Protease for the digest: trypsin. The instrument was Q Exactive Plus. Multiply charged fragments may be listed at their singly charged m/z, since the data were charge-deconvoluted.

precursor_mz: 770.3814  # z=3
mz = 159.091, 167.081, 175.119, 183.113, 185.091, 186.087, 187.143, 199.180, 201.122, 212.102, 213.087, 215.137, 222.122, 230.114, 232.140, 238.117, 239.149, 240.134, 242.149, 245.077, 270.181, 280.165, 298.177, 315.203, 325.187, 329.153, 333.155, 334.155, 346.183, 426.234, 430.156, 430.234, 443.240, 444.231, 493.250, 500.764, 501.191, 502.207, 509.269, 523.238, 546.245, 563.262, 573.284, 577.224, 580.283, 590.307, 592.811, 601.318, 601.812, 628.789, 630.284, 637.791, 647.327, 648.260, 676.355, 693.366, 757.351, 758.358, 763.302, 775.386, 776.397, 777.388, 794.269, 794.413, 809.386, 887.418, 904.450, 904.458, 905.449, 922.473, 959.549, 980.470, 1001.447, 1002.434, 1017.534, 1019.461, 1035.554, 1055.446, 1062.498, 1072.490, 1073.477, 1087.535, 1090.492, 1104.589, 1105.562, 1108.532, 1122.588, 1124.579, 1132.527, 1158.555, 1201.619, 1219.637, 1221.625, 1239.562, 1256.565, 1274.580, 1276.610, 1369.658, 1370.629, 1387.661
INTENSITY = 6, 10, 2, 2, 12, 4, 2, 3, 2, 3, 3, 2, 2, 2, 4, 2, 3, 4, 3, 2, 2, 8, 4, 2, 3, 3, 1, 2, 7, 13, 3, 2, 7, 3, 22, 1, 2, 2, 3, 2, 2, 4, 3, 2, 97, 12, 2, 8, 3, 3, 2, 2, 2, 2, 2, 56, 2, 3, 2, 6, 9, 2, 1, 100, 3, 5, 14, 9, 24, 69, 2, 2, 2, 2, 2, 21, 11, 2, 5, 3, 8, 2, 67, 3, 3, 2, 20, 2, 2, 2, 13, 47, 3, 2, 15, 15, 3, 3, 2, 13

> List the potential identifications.
KQWFGQEDAPSLQTLSFNGR
Estimated confidence: 0.99

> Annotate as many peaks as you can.
159.09,Imm-W
167.08,internal-PS-H2O
175.12,y1
183.11,internal-SL-H2O
185.09,internal-PS
186.09,internal-GQ
187.14,internal-TL-CO
201.12,internal-SL
212.10,internal-QT-H2O
215.14,internal-TL
222.12,b3^2
230.11,internal-QT
232.14,y2
239.15,b2-H2O
240.13,b2-NH3
242.15,internal-LQ
245.08,internal-ED
280.17,internal-PSL-H2O
298.18,internal-PSL
329.15,y3-NH3
333.16,internal-FGQ
334.16,internal-WF
346.18,y3
426.23,internal-PSLQ
430.16,internal-GQED
443.24,b3
493.25,y4
573.28,b4-NH3
580.28,y5
590.31,b4
601.32,y11-H2O^2
601.81,y11-NH3^2
628.79,b11-H2O^2
637.79,b11^2
647.33,b5
693.37,y6
758.36,b13^2
775.39,b6
776.40,y7-H2O
777.39,y7-NH3
794.41,y7
904.46,y8-H2O
905.45,y8-NH3
922.47,y8
1001.45,b8-H2O
1002.43,b8-NH3
1019.46,b8
1035.55,y9
1062.50,a9
1072.49,b9-H2O
1090.49,b9
1105.56,y10-NH3
1122.59,y10
1201.62,y11-H2O
1219.64,y11
1256.57,b11-H2O
1274.58,b11
1369.66,b12-H2O
1370.63,b12-NH3
1387.66,b12

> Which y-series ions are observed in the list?
y1, y2, y3, y4, y5, y6, y7, y8, y9, y10 and y11.

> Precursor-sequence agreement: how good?
Expected m/z 770.3818; deviation -0.6 ppm.